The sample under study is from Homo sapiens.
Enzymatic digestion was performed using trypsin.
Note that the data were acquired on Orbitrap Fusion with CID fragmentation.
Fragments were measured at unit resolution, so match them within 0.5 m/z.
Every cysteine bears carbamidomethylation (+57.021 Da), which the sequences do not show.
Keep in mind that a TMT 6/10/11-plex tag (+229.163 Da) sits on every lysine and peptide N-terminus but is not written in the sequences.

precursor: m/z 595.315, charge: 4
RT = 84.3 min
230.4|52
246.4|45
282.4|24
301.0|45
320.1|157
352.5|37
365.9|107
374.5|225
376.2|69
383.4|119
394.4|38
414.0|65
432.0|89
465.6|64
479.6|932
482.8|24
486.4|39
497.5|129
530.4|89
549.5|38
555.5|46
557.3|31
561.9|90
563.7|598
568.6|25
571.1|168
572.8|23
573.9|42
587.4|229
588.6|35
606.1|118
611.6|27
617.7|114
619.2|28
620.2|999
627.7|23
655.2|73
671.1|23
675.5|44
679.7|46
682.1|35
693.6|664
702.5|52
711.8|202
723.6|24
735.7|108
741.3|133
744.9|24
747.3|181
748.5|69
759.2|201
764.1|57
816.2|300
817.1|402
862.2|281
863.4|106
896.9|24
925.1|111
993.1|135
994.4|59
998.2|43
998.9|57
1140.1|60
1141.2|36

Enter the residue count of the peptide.
Peptide length = 17 residues.

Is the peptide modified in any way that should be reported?
No, none to report.

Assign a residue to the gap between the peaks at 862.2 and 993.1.
Gap 130.9: methionine (M), residue mass 131.0.

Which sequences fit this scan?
{"AGQNKPAIFMDCGFHAR": "99%"}

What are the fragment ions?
{"y(3)": 383.4, "y(4)": 530.4, "y(5)": 587.4, "y(6)": 747.3, "y(6)²⁺": 374.5, "y(7)": 862.2, "y(8)": 993.1, "y(8)²⁺": 497.5, "y(9)²⁺": 571.1, "b(1)": 301.0, "b(3)": 486.4, "b(5)²⁺": 479.6, "b(7)²⁺": 563.7, "b(8)²⁺": 620.2, "b(10)²⁺": 759.2, "b(11)²⁺": 816.2, "b(13)²⁺": 925.1, "b(16)³⁺": 735.7, "y(9)-H2O²⁺": 561.9, "b(9)²⁺ or y(16)³⁺": 693.6, "y(12)²⁺ or b(15)³⁺": 711.8}

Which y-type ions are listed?
y3, y4, y5, y6, y7, y8 and y9.

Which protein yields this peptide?
Carboxypeptidase B (CPB1, P15086), residues 162 to 178.

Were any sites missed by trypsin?
There are none.